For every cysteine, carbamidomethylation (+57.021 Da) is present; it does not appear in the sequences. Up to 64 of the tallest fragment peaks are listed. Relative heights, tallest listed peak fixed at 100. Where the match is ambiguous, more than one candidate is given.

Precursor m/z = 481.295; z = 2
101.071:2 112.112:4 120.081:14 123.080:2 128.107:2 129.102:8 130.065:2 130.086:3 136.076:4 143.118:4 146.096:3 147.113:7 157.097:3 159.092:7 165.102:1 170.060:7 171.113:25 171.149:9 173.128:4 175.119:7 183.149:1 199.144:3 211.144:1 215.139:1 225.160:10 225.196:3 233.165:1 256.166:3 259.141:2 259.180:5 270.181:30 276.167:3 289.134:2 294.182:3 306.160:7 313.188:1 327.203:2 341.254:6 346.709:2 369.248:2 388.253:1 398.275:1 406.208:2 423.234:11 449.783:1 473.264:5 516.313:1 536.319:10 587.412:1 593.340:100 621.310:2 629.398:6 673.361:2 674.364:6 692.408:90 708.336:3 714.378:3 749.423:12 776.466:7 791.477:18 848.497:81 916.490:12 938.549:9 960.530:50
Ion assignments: 175.119 y1, 276.167 y2, 423.234 y3, 536.319 y4, 593.340 y5, 692.408 y6, 346.709 y6++, 791.477 y7, 848.497 y8, 171.113 b2, 270.181 b3, 369.248 b4, 259.141 y2-NH3, 406.208 y3-NH3, 143.118 a2, 341.254 a4, 129.102 int(GV-CO), 157.097 int(GV), 171.149 int(VV-CO), 199.144 int(VV), 256.166 int(GVV), 313.188 int(GVVG), 120.081 F immonium
Candidates:
1. IGVVGLFTR, probability 99%
Modifications: none | Intensity explained: 68% | Neutral mass: 960.575 Da | Residues the ladder does not order: none

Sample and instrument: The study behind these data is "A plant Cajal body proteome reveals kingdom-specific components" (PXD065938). This sample is of Nicotiana benthamiana origin. Conditions of this sample: material: leaf nuclear fractions and isolated Cajal bodies; extract: fluorescence-activated sorted nuclei and particles, crosslink reversed; method: label-free, Orbitrap Exploris 480, top20 HCD; pooled peak list. Proteins were cut into peptides with trypsin. These are deconvoluted peaks, so an ion of higher charge, the precursor included, can appear at its 1+ m/z.